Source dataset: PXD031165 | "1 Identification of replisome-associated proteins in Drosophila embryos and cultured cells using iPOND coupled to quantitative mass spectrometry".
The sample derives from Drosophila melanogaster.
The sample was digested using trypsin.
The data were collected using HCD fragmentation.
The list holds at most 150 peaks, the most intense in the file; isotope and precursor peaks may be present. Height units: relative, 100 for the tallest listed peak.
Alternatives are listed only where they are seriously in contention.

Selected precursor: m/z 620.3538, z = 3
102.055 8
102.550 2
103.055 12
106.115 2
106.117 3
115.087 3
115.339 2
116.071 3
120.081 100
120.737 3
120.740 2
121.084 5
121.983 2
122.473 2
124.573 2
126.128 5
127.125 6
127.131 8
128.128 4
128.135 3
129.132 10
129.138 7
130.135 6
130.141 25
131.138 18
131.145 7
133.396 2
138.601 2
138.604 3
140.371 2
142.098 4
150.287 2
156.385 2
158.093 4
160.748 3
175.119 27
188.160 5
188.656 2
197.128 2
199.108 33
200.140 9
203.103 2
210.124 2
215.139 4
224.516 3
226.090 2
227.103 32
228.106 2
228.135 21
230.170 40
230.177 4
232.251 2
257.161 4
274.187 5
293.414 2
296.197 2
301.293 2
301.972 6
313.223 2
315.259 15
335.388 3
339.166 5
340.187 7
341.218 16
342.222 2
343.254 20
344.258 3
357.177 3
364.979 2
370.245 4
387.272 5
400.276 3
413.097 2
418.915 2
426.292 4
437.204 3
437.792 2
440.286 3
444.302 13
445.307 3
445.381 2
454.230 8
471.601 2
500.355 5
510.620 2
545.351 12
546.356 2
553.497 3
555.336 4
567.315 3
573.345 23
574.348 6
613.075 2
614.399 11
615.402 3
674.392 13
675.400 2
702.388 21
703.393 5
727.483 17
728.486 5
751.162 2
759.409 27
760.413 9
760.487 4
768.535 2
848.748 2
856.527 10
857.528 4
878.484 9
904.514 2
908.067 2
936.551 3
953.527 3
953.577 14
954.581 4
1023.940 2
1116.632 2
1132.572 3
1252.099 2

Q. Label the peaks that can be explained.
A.
y(1)+ +R 175.119
y(2)+ +V 274.187
y(3)+ +L 387.272
y(4)+ +L 500.355
y(5)+ +N 614.399
y(6)+ +I 727.483
y(7)+ +E 856.527
y(8)+ +P 953.577
b(1)+ +(tmt)-I 343.254
b(2)+ +T 444.302
b(3)+ +E 573.345
b(4)+ +E 702.388
b(5)+ +G 759.409
b(8)+ +FPE 1132.572
y(1)-NH3+ 158.093
y(2)-NH3+ 257.161
y(3)-NH3+ 370.245
y(8)-NH3+ 936.551
b(2)-H2O+ 426.292
b(3)-H2O+ 555.336
a(1)+ 315.259
a(3)+ 545.351
a(4)+ 674.392
int PE-CO 199.108
int IN-CO 200.140
int PE 227.103
int IN 228.135
int EIN-H2O 339.166
int PEI 340.187
int INL 341.218
int EIN 357.177
int NLLV 440.286
int PEIN 454.230
int PEINL 567.315
E immonium 102.055
F immonium 120.081
tag ion 230.170
reporter ion 126.128
reporter ion 127.125
reporter ion 127.131
reporter ion 128.128
reporter ion 128.135
reporter ion 129.132
reporter ion 129.138
reporter ion 130.135
reporter ion 130.141
reporter ion 131.138
reporter ion 131.145
F immonium M+1 121.084
int PE M+1 228.106
int INL M+1 342.222
b(1)+ M+1 344.258
b(2)+ M+1 445.307
a(3)+ M+1 546.356
b(3)+ M+1 574.348
y(5)+ M+1 615.402
a(4)+ M+1 675.400
b(4)+ M+1 703.393
y(6)+ M+1 728.486
b(5)+ M+1 760.413
y(7)+ M+1 857.528
y(8)+ M+1 954.581

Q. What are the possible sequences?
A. (tmt)-ITEEGFPEINLLVR (99%)

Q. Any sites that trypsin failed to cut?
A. It has none.

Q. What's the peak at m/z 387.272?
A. m/z 387.272, ion y(3)+, the last 3 residues (LVR), charge 1+.

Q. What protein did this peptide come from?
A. FACT complex subunit spt16 (dre4, Q8IRG6), residues 96 to 109.

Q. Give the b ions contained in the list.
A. b1, b2, b3, b4, b5 and b8.